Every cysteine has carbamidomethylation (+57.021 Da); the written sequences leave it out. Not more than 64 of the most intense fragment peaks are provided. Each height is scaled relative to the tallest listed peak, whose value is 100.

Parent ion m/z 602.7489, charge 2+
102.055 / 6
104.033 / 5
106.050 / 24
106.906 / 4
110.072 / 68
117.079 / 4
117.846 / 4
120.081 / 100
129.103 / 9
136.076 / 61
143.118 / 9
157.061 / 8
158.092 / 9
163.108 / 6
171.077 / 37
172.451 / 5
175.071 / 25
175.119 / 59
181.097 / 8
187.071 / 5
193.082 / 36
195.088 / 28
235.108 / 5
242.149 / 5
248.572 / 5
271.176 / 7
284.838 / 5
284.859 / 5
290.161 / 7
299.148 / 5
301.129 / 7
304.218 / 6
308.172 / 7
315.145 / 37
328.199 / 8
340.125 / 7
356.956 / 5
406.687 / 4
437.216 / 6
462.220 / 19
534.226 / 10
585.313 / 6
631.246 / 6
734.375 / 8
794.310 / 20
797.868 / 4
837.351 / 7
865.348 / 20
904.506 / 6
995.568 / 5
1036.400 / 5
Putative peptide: YQSHDYAFSS (confidence 99%)
Error: -0.0 ppm
Species: Homo sapiens
Stretches of unproven order: Y1-D5
Assignments: 106.050 (y1) | 110.072 (immonium H) | 120.081 (immonium F) | 136.076 (immonium Y) | 175.071 (y2-H2O) | 193.082 (y2) | 235.108 (internal YA) | 340.125 (internal SHD) | 631.246 (b5) | 794.310 (b6) | 837.351 (a7) | 865.348 (b7)

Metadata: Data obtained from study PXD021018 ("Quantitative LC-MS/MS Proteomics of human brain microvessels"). The biological source of the sample is Homo sapiens. Sample conditions: material: brain microvessels; extract: tryptic peptides (FASP). Proteins were subjected to digestion with trypsin. The fragmentation method was HCD, and the measurements were made on Q Exactive HF.